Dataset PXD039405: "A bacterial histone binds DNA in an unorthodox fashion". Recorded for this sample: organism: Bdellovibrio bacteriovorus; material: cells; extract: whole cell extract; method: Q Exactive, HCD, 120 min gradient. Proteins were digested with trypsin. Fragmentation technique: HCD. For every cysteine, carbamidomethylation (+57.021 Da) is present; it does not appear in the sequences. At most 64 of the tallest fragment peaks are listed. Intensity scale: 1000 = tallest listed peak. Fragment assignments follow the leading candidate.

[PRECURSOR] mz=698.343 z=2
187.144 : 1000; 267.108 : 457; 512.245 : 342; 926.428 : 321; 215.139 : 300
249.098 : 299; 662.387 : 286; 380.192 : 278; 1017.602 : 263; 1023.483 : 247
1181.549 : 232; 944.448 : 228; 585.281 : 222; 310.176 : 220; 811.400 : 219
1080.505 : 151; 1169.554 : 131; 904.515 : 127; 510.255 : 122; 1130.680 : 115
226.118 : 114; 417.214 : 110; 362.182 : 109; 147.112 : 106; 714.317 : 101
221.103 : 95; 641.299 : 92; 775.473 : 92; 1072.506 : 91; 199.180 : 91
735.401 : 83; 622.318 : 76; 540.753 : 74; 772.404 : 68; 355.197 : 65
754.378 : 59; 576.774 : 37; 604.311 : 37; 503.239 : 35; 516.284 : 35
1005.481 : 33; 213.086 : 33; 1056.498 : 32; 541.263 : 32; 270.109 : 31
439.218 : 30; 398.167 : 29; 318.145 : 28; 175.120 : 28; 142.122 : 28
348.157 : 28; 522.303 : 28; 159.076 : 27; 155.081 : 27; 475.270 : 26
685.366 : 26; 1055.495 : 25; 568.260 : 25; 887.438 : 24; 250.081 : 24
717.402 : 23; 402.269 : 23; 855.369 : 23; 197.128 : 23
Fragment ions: 147.112 = y1 +K; 310.176 = y2 +Y; 439.218 = y3 +E; 510.255 = y4 +A; 641.299 = y5 +M; 754.378 = y6 +L; 811.400 = y7 +G; 926.428 = y8 +N[+0.9840]; 1023.483 = y9 +P; 512.245 = y9^2; 1080.505 = y10 +G; 540.753 = y10^2; 1181.549 = y11 +T; 215.139 = b2 +TI; 585.281 = b6; 503.239 = y9-18^2; 197.128 = b2-18; 355.197 = b4-18; 568.260 = b6-17; 187.144 = a2; 155.081 = internal-GP; 159.076 = internal-TG; 213.086 = internal-PN[+0.9840]; 270.109 = internal-GPN[+0.9840]
Likeliest peptide: TITGPN[+0.9840]GLMAEYK [very strong]
PTMs: deamidation on N6
Molecular formula: C61H98N14O21S
Theoretical neutral mass: 1394.6752 Da
Intensity explained: 51%